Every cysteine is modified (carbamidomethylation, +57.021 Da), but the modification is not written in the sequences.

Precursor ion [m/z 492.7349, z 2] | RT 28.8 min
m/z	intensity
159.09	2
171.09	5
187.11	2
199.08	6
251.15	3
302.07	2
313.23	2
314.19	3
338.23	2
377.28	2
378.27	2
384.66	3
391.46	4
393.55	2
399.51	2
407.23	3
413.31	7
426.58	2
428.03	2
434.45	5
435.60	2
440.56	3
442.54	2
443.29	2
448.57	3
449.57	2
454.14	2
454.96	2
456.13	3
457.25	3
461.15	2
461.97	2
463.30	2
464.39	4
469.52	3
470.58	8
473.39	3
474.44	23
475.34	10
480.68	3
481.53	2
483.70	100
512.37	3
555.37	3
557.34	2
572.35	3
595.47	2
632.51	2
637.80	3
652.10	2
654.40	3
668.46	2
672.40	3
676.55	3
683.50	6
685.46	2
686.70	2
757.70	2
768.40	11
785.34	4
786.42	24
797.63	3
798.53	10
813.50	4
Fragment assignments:
| m/z | ion |
|---|---|
| 314.19 | y2 |
| 413.31 | y3 |
| 512.37 | y4 |
| 683.50 | y6 |
| 798.53 | y7 |
| 187.11 | b2 |
| 473.39 | b5 |
| 572.35 | b6 |
| 456.13 | b5-NH3 |
| 555.37 | b6-NH3 |
| 654.40 | b7-NH3 |
| 483.70 | parent-H2O 2+ |
Putative peptide: DADGNVVER[+10.0083]
ID confidence: firm, 99%
Modifications: a heavy SILAC label on R9
Elemental formula: C32[13C]6H63N9[15N]4O17
Calculated mass: 983.4548 Da
Mass error: +0.5 ppm
Explained intensity: 43%
Backbone bonds with an ion: 5 of 8
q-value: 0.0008
Taxon: Staphylococcus aureus
Neutral mass: 983.455 Da

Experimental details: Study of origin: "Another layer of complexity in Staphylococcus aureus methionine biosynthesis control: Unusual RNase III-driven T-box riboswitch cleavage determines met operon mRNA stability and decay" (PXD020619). Organism(s): Staphylococcus aureus subsp. aureus str. Newman. The peptides result from digestion with trypsin. Fragmentation used: CID. Fragments were measured at unit resolution, so match them within 0.5 m/z.